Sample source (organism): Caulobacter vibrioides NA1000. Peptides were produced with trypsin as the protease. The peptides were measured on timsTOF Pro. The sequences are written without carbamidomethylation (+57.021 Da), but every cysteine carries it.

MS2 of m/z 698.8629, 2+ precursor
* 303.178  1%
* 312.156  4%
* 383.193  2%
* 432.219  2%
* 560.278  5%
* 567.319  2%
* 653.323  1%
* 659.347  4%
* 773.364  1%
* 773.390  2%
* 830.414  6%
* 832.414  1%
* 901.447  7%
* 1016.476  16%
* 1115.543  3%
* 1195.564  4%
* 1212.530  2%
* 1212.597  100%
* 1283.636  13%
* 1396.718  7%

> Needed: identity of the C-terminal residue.
R, arginine.

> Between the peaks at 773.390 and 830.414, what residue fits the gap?
The gap equals 57.024 and corresponds to glycine (G), which has a residue mass of 57.021.

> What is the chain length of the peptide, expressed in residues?
The peptide is 14 residues long.

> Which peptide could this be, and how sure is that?
IAPVDAGNVQEAGR - 0.99

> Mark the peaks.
[(303.178, "y3"), (312.156, "int. PVD"), (383.193, "int. APVD"), (432.219, "y4"), (560.278, "y5"), (567.319, "b6"), (659.347, "y6"), (773.390, "y7"), (830.414, "y8"), (901.447, "y9"), (1016.476, "y10"), (1115.543, "y11"), (1195.564, "y12-NH3"), (1212.597, "y12"), (1283.636, "y13"), (1396.718, "precursor")]

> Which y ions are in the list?
y3, y4, y5, y6, y7, y8, y9, y10, y11, y12 and y13.